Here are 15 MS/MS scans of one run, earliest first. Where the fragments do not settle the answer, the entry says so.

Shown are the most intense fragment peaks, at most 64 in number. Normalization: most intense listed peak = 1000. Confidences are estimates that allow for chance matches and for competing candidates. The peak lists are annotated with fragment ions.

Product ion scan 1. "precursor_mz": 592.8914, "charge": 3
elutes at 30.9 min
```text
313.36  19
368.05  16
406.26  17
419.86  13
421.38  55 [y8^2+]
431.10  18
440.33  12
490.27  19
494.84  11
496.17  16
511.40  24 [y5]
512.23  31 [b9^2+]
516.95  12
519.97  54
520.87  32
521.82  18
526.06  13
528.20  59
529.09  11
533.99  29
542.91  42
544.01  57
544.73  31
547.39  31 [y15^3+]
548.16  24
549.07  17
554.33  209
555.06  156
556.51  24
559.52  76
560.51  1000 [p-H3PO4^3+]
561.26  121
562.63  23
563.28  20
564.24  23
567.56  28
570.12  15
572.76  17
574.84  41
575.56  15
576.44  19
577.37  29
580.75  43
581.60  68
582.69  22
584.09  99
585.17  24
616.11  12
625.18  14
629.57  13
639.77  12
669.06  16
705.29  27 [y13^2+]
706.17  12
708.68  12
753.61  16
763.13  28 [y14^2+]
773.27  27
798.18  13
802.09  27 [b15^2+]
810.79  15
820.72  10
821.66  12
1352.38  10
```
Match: HDDGTQS(+79.97)DSENAGAHR
Chance of being right: 90%
Alternative assignments: HDDGT(+79.97)QSDSENAGAHR (5%)
Same sequence; the site is what is uncertain.
Share of listed intensity explained: 40%; Protein match: Centrosomal protein of 170 kDa (Cep170, Q6A065)

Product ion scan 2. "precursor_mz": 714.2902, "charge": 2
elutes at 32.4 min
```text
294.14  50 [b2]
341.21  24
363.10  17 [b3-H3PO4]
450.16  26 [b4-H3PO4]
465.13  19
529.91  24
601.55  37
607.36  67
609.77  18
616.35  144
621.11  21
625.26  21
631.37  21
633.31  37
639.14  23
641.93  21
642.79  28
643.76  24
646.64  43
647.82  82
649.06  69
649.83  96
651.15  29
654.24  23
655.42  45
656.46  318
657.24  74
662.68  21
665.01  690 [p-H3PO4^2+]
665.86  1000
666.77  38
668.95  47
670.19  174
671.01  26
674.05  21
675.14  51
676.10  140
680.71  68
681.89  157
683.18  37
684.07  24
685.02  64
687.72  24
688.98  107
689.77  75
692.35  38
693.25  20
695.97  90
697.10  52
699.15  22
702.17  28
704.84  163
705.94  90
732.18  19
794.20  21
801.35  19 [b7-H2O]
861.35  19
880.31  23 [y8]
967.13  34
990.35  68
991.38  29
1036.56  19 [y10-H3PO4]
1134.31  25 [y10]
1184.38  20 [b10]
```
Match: RHS(+79.97)SPSSPTS(+79.97)PK
Chance of being right: 25%
Alternative assignments: RHSS(+79.97)PSSPTS(+79.97)PK (25%); RHS(+79.97)SPSS(+79.97)PTSPK (10%); RHSS(+79.97)PSS(+79.97)PTSPK (10%); other (30%)
Same sequence; the site is what is uncertain.

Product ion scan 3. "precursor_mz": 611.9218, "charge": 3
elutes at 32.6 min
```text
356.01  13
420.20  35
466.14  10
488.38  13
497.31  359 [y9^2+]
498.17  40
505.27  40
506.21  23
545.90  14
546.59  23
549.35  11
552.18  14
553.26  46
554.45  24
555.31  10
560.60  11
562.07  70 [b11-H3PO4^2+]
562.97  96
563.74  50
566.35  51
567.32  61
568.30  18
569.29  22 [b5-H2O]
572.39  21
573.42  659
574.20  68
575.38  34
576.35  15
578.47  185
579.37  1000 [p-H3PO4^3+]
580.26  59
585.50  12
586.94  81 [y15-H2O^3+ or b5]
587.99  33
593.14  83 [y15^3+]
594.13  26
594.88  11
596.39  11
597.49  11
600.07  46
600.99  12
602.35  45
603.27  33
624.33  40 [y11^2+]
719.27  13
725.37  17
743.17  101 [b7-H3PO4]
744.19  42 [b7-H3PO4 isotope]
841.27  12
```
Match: GREEDSS(+79.97)PGPQSQSHR
Chance of being right: 65%
Alternative assignments: GREEDS(+79.97)SPGPQSQSHR (20%)
Same sequence; the site is what is uncertain.

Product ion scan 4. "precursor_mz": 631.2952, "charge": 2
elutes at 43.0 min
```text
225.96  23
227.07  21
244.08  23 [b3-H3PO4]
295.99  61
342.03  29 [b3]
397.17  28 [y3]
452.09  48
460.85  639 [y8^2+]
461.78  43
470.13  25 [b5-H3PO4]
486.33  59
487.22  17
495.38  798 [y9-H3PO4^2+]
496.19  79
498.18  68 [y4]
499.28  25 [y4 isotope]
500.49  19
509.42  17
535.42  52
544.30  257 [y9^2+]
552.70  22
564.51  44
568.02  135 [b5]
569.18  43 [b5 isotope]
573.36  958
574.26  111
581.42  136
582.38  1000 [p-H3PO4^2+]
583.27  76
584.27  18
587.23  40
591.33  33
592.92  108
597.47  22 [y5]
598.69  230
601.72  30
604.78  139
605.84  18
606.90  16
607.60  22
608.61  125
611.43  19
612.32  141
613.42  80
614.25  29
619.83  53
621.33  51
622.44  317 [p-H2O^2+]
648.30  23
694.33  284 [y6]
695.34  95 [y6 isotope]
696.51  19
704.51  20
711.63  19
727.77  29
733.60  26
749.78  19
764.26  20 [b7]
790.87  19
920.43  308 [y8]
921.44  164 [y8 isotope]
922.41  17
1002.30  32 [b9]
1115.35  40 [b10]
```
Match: SSS(+79.97)PEPVTHLK
Chance of being right: 98%
Share of listed intensity explained: 58%; Protein match: Rho GTPase-activating protein 1 (Arhgap1, Q5FWK3)

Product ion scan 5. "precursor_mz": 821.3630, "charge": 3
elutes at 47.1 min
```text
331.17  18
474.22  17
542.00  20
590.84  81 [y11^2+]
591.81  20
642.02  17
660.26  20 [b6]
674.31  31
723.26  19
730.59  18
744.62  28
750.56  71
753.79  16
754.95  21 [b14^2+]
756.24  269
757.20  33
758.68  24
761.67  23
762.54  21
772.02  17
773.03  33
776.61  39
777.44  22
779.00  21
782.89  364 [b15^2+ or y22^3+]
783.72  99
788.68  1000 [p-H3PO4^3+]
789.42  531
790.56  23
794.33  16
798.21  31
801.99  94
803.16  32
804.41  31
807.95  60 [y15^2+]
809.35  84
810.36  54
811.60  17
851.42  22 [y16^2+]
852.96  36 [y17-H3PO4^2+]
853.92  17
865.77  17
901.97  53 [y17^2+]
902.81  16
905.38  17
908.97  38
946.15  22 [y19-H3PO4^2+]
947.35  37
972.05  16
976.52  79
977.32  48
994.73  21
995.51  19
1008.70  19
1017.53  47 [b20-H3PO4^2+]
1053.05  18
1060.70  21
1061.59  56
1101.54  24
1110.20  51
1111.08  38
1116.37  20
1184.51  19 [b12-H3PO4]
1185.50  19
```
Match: DKTESVTSGPLS(+79.97)PEGSPSKS(+79.97)PSK
Chance of being right: 40%
Alternative assignments: DKTESVTSGPLS(+79.97)PEGS(+79.97)PSKSPSK (20%); DKTESVTSGPLSPEGS(+79.97)PSKS(+79.97)PSK (10%); DKTESVTSGPLS(+79.97)PEGSPS(+79.97)KSPSK (10%)
Same sequence; the site is what is uncertain.
Protein match: Beta-adducin (Add2, Q9QYB8)

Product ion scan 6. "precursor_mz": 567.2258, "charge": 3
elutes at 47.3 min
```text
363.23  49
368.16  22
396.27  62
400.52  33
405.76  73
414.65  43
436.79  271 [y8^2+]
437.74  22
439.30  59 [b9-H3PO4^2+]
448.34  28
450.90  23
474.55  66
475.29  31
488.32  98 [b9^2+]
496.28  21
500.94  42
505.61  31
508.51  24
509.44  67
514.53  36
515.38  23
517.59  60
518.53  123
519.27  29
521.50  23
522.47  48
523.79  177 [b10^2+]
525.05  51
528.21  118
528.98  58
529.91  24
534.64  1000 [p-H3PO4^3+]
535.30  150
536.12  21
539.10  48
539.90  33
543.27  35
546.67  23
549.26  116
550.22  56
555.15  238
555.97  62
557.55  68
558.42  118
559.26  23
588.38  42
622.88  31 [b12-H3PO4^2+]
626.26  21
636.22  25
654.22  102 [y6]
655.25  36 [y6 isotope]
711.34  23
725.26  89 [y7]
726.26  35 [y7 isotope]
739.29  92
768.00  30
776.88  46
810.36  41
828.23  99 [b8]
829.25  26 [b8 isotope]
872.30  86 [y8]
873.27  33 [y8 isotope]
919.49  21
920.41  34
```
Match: KDSGSS(+79.97)SVFAES(+79.97)PGGK
Chance of being right: 35%
Alternative assignments: KDS(+79.97)GSSSVFAES(+79.97)PGGK (35%); KDSGS(+79.97)SSVFAES(+79.97)PGGK (25%)
Same sequence; the site is what is uncertain.
Protein match: SRC kinase signaling inhibitor 1 (Srcin1, Q9QWI6)

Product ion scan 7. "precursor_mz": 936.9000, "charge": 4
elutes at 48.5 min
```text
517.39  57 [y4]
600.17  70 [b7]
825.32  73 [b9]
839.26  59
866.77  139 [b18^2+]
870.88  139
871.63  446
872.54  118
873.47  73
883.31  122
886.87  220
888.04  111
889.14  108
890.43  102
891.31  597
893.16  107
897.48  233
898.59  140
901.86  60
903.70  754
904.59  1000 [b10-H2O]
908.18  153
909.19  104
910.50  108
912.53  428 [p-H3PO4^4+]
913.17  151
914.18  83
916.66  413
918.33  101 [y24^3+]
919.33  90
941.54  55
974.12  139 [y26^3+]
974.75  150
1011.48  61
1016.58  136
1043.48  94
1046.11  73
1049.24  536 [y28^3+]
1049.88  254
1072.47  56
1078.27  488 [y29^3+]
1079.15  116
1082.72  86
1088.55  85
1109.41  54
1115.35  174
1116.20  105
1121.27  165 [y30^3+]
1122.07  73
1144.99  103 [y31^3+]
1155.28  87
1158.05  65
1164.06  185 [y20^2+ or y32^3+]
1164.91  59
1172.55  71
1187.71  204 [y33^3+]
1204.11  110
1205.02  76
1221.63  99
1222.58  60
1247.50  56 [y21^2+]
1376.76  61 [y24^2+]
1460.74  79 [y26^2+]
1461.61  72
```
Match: LAAGAESPQPASGNS(+79.97)PSEDDRSKSAPTS(+79.97)PC(+57.02)DQELK
Chance of being right: 35%
Alternative assignments: LAAGAESPQPASGNS(+79.97)PSEDDRSKS(+79.97)APTSPC(+57.02)DQELK (10%); LAAGAES(+79.97)PQPASGNSPSEDDRSKSAPTS(+79.97)PC(+57.02)DQELK (5%); LAAGAESPQPASGNS(+79.97)PSEDDRSKSAPT(+79.97)SPC(+57.02)DQELK (5%); other (45%)
Same sequence; the site is what is uncertain.

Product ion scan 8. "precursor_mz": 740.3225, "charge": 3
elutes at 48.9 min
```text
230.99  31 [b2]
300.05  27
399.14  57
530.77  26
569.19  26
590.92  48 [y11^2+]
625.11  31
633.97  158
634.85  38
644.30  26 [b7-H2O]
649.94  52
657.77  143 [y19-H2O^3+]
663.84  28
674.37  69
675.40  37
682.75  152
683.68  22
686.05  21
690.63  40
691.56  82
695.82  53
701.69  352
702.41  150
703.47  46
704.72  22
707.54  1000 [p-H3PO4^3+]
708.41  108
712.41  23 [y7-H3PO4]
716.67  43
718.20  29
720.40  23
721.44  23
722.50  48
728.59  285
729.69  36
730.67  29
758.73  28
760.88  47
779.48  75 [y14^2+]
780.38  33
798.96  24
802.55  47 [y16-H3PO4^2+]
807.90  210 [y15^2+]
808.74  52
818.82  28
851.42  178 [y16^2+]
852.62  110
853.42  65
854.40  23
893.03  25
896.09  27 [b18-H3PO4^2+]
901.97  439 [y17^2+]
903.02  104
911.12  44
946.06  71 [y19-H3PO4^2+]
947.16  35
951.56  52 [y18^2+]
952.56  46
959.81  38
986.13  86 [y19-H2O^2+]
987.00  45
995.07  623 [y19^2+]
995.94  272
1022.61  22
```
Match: TESVTSGPLS(+79.97)PEGSPSKS(+79.97)PSK
Chance of being right: 50%
Alternative assignments: TESVTSGPLS(+79.97)PEGS(+79.97)PSKSPSK (20%); TESVTSGPLS(+79.97)PEGSPS(+79.97)KSPSK (10%); TESVTSGPLS(+79.97)PEGSPSKSPS(+79.97)K (5%)
Same sequence; the site is what is uncertain.
Protein match: Beta-adducin (Add2, Q9QYB8)

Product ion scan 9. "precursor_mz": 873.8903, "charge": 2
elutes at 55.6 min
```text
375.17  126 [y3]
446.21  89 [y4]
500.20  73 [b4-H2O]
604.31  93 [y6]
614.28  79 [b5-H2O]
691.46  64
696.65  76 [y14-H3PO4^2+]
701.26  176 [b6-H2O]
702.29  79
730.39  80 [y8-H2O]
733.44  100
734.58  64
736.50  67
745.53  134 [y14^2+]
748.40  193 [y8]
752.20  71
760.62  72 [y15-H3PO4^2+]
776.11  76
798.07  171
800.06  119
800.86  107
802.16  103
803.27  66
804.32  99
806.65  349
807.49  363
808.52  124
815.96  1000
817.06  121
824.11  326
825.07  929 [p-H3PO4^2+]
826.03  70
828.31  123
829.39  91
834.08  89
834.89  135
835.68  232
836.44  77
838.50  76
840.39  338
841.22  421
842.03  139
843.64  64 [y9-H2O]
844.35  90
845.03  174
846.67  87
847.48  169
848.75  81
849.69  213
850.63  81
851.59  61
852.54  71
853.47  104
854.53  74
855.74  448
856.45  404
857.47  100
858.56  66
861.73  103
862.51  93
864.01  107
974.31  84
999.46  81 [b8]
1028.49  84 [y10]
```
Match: EQLM(+15.99)NSS(+79.97)LGSGTASLR
Chance of being right: 90%
Share of listed intensity explained: 23%; Protein match: Disks large homolog 4 (Dlg4, Q62108)

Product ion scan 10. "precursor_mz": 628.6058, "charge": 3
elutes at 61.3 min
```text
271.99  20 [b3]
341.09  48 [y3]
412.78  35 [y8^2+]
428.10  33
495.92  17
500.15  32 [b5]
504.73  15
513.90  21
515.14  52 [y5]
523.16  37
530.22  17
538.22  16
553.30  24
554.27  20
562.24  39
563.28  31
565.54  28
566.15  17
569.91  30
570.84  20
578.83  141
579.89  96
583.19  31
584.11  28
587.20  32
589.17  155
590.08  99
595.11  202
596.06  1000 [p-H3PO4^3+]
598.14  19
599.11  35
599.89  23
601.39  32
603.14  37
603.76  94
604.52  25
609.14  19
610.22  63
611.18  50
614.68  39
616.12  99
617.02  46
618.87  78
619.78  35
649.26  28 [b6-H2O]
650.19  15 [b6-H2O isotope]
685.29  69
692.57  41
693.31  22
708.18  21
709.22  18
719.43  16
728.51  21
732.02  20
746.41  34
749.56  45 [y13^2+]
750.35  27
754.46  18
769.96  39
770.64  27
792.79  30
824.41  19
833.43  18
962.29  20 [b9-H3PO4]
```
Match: SPSDLS(+79.97)PES(+79.97)PVLSSPPK
Chance of being right: 45%
Alternative assignments: S(+79.97)PSDLSPES(+79.97)PVLSSPPK (30%); S(+79.97)PSDLS(+79.97)PESPVLSSPPK (10%); SPS(+79.97)DLSPES(+79.97)PVLSSPPK (5%)
Same sequence; the site is what is uncertain.

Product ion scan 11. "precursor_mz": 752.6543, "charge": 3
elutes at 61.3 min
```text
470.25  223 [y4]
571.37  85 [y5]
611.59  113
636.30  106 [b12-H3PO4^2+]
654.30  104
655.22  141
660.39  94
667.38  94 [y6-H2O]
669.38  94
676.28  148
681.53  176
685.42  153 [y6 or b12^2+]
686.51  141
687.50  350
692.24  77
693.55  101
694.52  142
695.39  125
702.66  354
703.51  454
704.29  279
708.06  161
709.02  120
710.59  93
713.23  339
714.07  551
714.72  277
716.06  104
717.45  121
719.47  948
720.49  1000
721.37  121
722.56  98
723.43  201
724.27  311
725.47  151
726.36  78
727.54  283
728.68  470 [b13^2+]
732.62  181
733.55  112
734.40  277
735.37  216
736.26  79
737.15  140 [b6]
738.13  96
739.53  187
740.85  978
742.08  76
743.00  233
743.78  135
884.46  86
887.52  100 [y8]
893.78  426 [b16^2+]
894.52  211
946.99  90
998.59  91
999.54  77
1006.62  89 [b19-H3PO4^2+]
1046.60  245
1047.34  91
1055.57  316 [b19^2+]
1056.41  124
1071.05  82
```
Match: LPS(+79.97)DEDESGTEESDNTPLLK
Chance of being right: 55%
Alternative assignments: LPSDEDES(+79.97)GTEESDNTPLLK (15%); LPSDEDESGT(+79.97)EESDNTPLLK (15%)
Same sequence; the site is what is uncertain.

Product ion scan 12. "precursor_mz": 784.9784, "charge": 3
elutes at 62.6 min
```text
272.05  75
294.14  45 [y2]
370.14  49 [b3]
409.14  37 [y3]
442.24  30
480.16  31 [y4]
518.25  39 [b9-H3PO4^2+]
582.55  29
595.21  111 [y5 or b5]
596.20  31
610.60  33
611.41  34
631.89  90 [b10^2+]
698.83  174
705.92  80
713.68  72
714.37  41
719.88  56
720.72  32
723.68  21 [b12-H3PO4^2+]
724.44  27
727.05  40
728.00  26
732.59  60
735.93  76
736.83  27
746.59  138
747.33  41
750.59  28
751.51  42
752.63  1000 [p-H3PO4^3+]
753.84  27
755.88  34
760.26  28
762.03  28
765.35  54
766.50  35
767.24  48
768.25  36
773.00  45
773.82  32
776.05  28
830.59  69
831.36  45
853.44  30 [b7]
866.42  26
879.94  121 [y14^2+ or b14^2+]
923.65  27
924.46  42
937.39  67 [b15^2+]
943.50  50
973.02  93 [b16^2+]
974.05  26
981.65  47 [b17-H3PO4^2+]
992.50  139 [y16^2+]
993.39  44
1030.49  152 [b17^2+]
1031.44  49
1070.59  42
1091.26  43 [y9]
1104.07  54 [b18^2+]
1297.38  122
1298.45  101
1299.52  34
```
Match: RNVPQEES(+79.97)LEDS(+79.97)DVDADFK
Chance of being right: 99%
Share of listed intensity explained: 49%; Protein match: Importin subunit alpha-4 (Kpna3, O35344)

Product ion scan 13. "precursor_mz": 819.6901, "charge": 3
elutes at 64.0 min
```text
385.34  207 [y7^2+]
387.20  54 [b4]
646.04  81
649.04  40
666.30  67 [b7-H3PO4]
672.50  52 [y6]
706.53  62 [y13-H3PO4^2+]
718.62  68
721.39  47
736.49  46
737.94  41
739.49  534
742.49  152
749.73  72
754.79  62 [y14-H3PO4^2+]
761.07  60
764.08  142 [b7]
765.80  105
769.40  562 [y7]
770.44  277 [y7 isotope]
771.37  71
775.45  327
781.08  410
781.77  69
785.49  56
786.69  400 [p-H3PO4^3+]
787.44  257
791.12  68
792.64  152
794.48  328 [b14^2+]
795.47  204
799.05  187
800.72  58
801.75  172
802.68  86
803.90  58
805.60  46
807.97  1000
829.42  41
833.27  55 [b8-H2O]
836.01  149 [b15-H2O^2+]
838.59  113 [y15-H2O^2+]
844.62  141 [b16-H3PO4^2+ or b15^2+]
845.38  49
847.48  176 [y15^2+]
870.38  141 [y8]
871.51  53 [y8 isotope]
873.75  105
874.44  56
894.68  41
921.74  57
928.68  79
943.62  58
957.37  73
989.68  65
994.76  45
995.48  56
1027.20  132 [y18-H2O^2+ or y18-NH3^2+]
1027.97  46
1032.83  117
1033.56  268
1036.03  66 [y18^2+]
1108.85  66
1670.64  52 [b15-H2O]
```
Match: DVATS(+79.97)PISPT(+79.97)ENNTTPPDALTR
Chance of being right: 35%
Alternative assignments: DVATS(+79.97)PIS(+79.97)PTENNTTPPDALTR (20%); DVATS(+79.97)PISPTENNT(+79.97)TPPDALTR (15%); DVATSPIS(+79.97)PT(+79.97)ENNTTPPDALTR (5%); other (25%)
Same sequence; the site is what is uncertain.

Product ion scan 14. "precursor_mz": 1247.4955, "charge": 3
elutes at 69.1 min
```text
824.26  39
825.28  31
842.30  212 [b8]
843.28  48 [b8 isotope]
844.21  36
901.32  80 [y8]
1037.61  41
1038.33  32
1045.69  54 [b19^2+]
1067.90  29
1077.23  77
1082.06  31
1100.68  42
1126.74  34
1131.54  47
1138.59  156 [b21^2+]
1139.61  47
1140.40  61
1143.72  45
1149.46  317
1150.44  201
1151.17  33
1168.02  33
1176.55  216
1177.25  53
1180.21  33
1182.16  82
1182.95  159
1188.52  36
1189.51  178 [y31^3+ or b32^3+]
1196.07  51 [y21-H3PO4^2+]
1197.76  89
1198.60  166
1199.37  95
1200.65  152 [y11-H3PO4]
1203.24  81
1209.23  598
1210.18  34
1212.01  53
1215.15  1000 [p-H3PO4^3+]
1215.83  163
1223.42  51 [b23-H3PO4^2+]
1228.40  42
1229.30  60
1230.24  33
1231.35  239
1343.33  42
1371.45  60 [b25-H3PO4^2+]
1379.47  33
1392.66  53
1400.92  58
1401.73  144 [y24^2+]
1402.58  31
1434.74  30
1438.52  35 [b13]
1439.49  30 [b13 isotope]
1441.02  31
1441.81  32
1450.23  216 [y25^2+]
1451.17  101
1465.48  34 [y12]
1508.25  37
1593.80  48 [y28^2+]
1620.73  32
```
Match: SSHQDATDPEALWGVHQTEADS(+79.97)TS(+79.97)EGPEDEAQR
Chance of being right: 40%
Alternative assignments: SSHQDATDPEALWGVHQTEADST(+79.97)S(+79.97)EGPEDEAQR (25%); SSHQDATDPEALWGVHQTEADS(+79.97)T(+79.97)SEGPEDEAQR (10%); SSHQDATDPEALWGVHQT(+79.97)EADSTS(+79.97)EGPEDEAQR (5%); other (20%)
Same sequence; the site is what is uncertain.
Protein match: Inverted formin-2 (Inf2, Q0GNC1)

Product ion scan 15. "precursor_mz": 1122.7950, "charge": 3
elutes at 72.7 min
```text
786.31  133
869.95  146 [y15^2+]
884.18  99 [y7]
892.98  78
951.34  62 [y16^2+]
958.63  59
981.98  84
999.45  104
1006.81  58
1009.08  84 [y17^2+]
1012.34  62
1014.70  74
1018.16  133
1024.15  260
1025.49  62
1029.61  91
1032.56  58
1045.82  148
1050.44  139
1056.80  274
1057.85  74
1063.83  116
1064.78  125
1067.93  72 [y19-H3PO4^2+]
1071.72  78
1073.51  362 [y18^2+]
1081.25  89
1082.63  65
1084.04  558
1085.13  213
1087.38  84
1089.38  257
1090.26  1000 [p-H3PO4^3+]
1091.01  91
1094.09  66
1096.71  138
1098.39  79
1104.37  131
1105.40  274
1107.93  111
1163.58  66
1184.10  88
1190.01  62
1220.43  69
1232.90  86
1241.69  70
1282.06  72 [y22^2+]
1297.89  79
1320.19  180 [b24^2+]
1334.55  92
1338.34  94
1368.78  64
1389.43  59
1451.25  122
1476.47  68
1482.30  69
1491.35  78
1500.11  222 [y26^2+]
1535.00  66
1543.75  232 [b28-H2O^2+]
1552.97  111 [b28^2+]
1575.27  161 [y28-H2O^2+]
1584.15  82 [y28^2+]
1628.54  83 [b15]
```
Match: AQPAPPELNSESEDYS(+79.97)PSSSETVRSPNS(+79.97)PF
Chance of being right: 45%
Alternative assignments: AQPAPPELNSESEDYS(+79.97)PSSSETVRS(+79.97)PNSPF (35%); other (20%)
Same sequence; the site is what is uncertain.

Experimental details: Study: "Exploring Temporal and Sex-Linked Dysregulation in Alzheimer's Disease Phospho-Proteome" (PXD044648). Sampled organism(s): Mus musculus. Global hippocampal phosphoproteome profiling of the 5XFAD familial Alzheimer's disease mouse model versus wild-type mice across three ages (three, six and nine months) with equal numbers of males and females. These runs belong to the nine-month time point. Protease used: trypsin. The peptide ions were fragmented by CID; the mass spectrometer was LTQ Orbitrap Elite. MS2 resolution: low (0.5 m/z tolerance).